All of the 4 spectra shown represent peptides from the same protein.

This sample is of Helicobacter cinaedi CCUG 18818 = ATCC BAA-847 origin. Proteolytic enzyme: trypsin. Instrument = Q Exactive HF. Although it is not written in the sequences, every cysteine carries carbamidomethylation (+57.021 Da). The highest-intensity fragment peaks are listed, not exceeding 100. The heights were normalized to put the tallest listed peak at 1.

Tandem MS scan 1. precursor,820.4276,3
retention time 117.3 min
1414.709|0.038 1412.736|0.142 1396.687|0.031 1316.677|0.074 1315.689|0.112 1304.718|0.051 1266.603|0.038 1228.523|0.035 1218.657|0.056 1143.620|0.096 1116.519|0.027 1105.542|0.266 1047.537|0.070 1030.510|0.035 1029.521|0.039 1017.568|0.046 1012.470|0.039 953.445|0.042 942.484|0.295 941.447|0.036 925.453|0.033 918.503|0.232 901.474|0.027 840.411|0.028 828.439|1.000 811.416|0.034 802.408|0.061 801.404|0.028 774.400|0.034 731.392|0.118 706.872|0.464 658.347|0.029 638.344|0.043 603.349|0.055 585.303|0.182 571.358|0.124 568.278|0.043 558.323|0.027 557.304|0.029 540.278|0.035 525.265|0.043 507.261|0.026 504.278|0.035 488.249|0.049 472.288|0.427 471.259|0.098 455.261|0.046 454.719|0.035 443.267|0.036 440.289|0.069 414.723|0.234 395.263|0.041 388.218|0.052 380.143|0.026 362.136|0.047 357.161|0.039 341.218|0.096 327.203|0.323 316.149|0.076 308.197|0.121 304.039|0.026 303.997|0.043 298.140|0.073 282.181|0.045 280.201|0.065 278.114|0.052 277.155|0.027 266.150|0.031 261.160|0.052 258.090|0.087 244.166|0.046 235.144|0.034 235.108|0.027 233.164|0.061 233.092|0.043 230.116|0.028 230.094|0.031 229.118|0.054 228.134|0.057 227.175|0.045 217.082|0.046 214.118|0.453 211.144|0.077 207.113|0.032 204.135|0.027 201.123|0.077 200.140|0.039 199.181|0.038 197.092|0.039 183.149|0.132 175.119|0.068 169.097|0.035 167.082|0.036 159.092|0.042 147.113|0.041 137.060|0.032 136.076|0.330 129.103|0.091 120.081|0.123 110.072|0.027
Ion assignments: {"y1 +R": 175.119, "y4 +PLS": 472.288, "y5 +V": 571.358, "y6 +C": 731.392, "y7 +P": 828.439, "y7++": 414.723, "y8 +N": 942.484, "y9 +Y": 1105.542, "y11 +PI": 1315.689, "y11++": 658.347, "y12 +P": 1412.736, "y12++": 706.872, "b2 +VN": 214.118, "b3 +L": 327.203, "b4 +L": 440.289, "b5 +Y": 603.349, "b8 +SEV": 918.503, "b9 +E": 1047.537, "y4-NH3": 455.261, "y4-NH3++": 228.134, "y7-NH3": 811.416, "y8-NH3": 925.453, "b2-NH3": 197.092, "b8-NH3": 901.474, "b9-H2O": 1029.521, "b9-NH3": 1030.510, "int. PI-CO": 183.149, "int. LL-CO": 199.181, "int. LS": 201.123, "int. PI": 211.144, "int. SE": 217.082, "int. LL": 227.175, "int. EV": 229.118, "int. PC-CO": 230.094, "int. PC": 258.090, "int. LY": 277.155, "int. YN": 278.114, "int. SEV-H2O": 298.140, "int. PPI": 308.197, "int. SEV": 316.149, "int. NLL": 341.218, "int. PCV": 357.161, "int. YSE-H2O": 362.136, "int. YSE": 380.143, "int. PPIY": 471.259, "int. PIYN": 488.249, "int. PPIYN": 585.303, "Y immonium": 136.076}
Suggested sequence: VNLLYSEVEPPIYNPCVPLSR - secure, 99%

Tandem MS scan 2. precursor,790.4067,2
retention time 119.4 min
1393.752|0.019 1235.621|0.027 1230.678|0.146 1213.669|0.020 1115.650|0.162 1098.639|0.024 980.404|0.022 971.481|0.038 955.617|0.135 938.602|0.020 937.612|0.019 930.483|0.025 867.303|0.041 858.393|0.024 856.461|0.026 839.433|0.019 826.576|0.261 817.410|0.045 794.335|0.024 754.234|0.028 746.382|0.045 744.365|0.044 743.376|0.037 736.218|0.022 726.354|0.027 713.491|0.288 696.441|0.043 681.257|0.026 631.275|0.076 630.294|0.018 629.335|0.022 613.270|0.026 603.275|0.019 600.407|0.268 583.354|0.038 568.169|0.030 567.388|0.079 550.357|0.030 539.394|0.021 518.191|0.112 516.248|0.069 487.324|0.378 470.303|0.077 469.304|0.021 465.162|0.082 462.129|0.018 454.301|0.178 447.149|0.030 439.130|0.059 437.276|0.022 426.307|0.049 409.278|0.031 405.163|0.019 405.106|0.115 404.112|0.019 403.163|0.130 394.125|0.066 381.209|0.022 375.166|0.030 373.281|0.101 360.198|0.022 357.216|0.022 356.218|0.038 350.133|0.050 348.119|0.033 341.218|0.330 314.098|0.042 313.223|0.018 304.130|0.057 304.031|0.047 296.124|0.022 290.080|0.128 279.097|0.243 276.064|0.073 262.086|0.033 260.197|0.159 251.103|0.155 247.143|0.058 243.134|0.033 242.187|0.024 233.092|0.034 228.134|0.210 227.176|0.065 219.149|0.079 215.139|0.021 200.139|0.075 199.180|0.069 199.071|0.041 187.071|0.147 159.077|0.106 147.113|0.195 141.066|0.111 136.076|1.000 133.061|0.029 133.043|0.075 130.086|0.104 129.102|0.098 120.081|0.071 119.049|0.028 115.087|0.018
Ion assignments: {"y1 +K": 147.113, "y2 +I": 260.197, "y3 +L": 373.281, "y4 +N": 487.324, "y5 +I": 600.407, "y6 +L": 713.491, "y7 +L": 826.576, "y8 +E": 955.617, "y9 +C": 1115.650, "y10 +D": 1230.678, "b2 +AD": 187.071, "b3 +Y": 350.133, "b4 +D": 465.162, "b6 +CE": 754.234, "b8 +LL": 980.404, "y1-H2O": 129.102, "y1-NH3": 130.086, "y2-H2O": 242.187, "y8-H2O": 937.612, "y8-H2O++": 469.304, "b4-H2O": 447.149, "b6-H2O": 736.218, "a2": 159.077, "int. LL-CO": 199.180, "int. IN-CO": 200.139, "int. EL-CO": 215.139, "int. LL": 227.176, "int. IN": 228.134, "int. EL": 243.134, "int. DY-CO": 251.103, "int. CE-CO": 262.086, "int. DC": 276.064, "int. DY": 279.097, "int. CE": 290.080, "int. LIN": 341.218, "int. ELL": 356.218, "int. DYD": 394.125, "int. CEL": 403.163, "int. DCE": 405.106, "int. YDC": 439.130, "int. LLIN": 454.301, "int. CELL": 516.248, "int. DCEL": 518.191, "int. YDCE": 568.169, "C(cam) immonium": 133.043, "Y immonium": 136.076}
Suggested sequence: ADYDCELLINLIK - secure, 99%

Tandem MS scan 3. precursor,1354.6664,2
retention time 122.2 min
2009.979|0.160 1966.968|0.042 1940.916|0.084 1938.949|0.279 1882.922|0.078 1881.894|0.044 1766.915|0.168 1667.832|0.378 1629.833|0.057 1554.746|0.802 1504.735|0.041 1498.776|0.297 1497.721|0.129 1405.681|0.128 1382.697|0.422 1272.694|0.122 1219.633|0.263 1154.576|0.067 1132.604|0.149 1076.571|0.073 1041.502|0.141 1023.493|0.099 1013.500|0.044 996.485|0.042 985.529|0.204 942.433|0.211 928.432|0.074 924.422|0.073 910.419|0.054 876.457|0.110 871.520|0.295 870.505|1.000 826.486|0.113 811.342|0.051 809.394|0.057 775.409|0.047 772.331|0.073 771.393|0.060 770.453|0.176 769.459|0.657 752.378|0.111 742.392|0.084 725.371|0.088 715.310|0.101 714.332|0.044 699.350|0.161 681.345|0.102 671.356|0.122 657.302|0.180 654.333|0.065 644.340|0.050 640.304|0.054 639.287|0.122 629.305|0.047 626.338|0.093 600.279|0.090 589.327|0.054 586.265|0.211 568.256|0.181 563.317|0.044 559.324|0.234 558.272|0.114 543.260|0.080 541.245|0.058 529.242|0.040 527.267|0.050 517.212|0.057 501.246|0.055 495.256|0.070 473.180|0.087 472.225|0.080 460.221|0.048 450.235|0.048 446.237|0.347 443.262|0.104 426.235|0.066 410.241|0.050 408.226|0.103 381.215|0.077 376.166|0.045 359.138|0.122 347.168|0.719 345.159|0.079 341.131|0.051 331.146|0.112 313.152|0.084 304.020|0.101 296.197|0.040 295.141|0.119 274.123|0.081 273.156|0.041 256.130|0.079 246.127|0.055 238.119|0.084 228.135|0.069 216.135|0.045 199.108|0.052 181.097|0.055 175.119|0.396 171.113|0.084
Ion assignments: {"y1 +R": 175.119, "y3 +GD": 347.168, "y4 +V": 446.237, "y5 +L": 559.324, "y7 +PL": 769.459, "y8 +T": 870.505, "y9 +D": 985.529, "y10 +F": 1132.604, "y11 +S": 1219.633, "y12 +Y": 1382.697, "y13 +D": 1497.721, "y14 +G": 1554.746, "y15 +I": 1667.832, "y16 +V": 1766.915, "y18 +GD": 1938.949, "y19 +A": 2009.979, "b2 +LG": 171.113, "b3 +G": 228.135, "b5 +PT": 426.235, "b6 +C": 586.265, "b7 +L": 699.350, "b10 +AGD": 942.433, "b11 +V": 1041.502, "b12 +I": 1154.576, "y19-H2O++": 996.485, "b5-H2O": 408.226, "b6-H2O": 568.256, "b7-H2O": 681.345, "b8-H2O": 752.378, "b9-H2O": 809.394, "b10-H2O": 924.422, "b11-H2O": 1023.493, "a6": 558.272, "a7": 671.356, "int. PT-H2O": 181.097, "int. PT": 199.108, "int. GPT-H2O": 238.119, "int. CL-CO": 246.127, "int. GPT": 256.130, "int. CL": 274.123, "int. GGPT": 313.152, "int. PTC-H2O": 341.131, "int. CLA": 345.159, "int. PTC": 359.138, "int. PTCL": 472.225, "int. PTCLA": 543.260, "int. PTCLAG": 600.279}
Suggested sequence: LGGPTCLAGDVIGDYSFDTPLLVGDR - secure, 99%

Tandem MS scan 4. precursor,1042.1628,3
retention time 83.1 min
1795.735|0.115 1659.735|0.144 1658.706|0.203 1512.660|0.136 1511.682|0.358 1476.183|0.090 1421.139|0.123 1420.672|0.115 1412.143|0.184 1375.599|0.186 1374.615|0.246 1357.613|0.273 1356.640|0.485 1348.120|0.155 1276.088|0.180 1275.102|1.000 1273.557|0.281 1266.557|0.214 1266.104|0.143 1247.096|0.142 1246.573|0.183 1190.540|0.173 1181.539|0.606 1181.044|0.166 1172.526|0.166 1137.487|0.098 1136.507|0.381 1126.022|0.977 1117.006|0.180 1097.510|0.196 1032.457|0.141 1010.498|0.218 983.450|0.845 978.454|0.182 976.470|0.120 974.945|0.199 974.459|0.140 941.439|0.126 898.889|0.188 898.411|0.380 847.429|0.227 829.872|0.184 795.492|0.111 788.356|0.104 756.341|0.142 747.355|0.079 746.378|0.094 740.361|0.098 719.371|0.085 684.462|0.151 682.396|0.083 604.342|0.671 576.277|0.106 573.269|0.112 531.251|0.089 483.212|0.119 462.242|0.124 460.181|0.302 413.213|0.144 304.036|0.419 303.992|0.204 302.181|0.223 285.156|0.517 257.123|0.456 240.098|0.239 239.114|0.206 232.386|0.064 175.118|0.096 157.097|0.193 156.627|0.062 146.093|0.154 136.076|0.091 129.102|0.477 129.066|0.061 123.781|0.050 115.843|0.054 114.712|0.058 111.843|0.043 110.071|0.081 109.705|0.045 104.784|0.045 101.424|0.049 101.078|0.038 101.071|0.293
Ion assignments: {"y1 +R": 175.118, "y6": 604.342, "y7 +D": 719.371, "y8 +Q": 847.429, "y9 +E": 976.470, "y10 +C": 1136.507, "y11 +H": 1273.557, "y12 +T": 1374.615, "y13 +H": 1511.682, "y13++": 756.341, "y14 +F": 1658.706, "y14++": 829.872, "y15++ +H": 898.411, "y17++ +GL": 983.450, "y19++ +ID": 1097.510, "y20++ +G": 1126.022, "y22++ +LQ": 1246.573, "y23++ +G": 1275.102, "y24++ +Y": 1356.640, "y25++ +Q": 1420.672, "b2 +GV": 157.097, "b3 +Q": 285.156, "b4 +Q": 413.213, "b5 +Y": 576.277, "b7 +GL": 746.378, "b25++": 1375.599, "y17-H2O++": 974.459, "y17-NH3++": 974.945, "y18-NH3++": 1032.457, "y20-H2O++": 1117.006, "y21-H2O++": 1181.044, "y21-NH3++": 1181.539, "y23-H2O++": 1266.104, "y24-NH3++": 1348.120, "y25-NH3++": 1412.143, "y26-NH3++": 1476.183, "a2": 129.102, "int. HT": 239.114, "int. QQ": 257.123, "Q immonium": 101.071, "H immonium": 110.071, "Y immonium": 136.076}
Suggested sequence: GVQQYGLQGIDGLHFHTHCEQDSAALSR - secure, 99%

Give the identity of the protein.
Carboxynorspermidine/carboxyspermidine decarboxylase (nspC, A0AAI8QGC8).

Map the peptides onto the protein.
VNLLYSEVEPPIYNPCVPLSR (157-177), GVQQYGLQGIDGLHFHTHCEQDSAALSR (188-215), ADYDCELLINLIK (245-257), LGGPTCLAGDVIGDYSFDTPLLVGDR (344-369).

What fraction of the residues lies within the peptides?
88 of 418 residues (21%).